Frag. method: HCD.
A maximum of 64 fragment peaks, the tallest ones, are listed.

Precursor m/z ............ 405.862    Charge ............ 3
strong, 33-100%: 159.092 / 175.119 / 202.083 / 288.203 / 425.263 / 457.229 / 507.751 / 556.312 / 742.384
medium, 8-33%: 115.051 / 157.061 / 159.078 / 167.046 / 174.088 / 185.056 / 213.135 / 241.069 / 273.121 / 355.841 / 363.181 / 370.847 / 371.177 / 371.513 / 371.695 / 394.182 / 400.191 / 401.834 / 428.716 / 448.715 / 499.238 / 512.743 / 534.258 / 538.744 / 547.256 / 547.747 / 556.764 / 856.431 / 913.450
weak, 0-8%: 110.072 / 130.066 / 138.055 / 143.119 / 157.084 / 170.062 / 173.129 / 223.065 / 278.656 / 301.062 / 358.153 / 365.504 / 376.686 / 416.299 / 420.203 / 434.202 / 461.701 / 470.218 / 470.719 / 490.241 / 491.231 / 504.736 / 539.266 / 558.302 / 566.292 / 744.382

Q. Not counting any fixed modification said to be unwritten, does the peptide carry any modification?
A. No, nothing to report.

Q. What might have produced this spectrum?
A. {"SNTGNWMHIR": "firm, 99%"}

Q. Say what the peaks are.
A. 175.119 is y1, 288.203 is y2, 425.263 is y3, 213.135 is y3^2, 278.656 is y4^2, 742.384 is y5, 371.695 is y5^2, 856.431 is y6, 428.716 is y6^2, 913.450 is y7, 457.229 is y7^2, 507.751 is y8^2, 202.083 is b2, 363.181 is y5-17^2, 420.203 is y6-17^2, 448.715 is y7-17^2, 499.238 is y8-17^2, 185.056 is b2-17, 174.088 is a2, 400.191 is p-17^3, 159.078 is TG internal, 273.121 is NTG internal, 358.153 is GNW internal, 110.072 is H immonium, 159.092 is W immonium

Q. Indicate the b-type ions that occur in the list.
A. b2.

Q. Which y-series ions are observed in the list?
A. y1, y2, y3, y4, y5, y6, y7 and y8.

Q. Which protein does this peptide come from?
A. Nucleoporin NUP35 (NUP35, Q8NFH5), residues 205 to 214.